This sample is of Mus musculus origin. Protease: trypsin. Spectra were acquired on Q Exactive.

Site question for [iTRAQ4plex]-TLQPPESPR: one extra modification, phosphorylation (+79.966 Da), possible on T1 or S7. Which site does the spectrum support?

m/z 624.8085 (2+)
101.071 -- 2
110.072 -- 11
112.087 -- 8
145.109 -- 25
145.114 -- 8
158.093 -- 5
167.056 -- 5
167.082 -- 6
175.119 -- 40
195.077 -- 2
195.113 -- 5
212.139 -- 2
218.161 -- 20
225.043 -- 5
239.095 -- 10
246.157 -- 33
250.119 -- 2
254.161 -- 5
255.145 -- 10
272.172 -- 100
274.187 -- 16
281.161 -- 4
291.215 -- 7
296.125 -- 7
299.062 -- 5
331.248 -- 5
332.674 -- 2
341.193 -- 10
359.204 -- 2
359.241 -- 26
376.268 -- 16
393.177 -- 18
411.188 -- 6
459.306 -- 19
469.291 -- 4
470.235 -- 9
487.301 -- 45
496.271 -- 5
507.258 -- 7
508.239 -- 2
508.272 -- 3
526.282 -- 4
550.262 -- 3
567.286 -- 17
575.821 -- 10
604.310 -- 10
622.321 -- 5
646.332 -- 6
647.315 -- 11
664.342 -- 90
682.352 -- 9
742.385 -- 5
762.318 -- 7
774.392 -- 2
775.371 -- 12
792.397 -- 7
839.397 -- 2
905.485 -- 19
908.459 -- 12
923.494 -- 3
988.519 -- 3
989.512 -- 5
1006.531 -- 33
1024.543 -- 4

Compatible with b1 at 246.157, b2 at 359.241 and b3 at 487.301: S7. Not compatible: T1. The location is S7: [iTRAQ4plex]-TLQPPES[Phospho]PR.

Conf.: secure
Explained peaks: 272.172 -> y2, 664.342 -> y6-H3PO4, 487.301 -> b3, 175.119 -> y1, 246.157 -> b1, 359.241 -> b2, 145.109 -> intact tag, 218.161 -> a1, 905.485 -> y8-H3PO4, 459.306 -> a3, 567.286 -> y5-H3PO4, 341.193 -> y3-H3PO4, 575.821 -> p-H3PO4^2+, 255.145 -> y2-NH3, 470.235 -> y4-H3PO4, 112.087 -> imm. R-NH3, 792.397 -> y7-H3PO4, 762.318 -> y6, 158.093 -> y1-NH3, 254.161 -> y2-H2O, 331.248 -> a2, 195.113 -> internal PP, 469.291 -> b3-H2O, 332.674 -> y6-H3PO4^2+, 101.071 -> imm. Q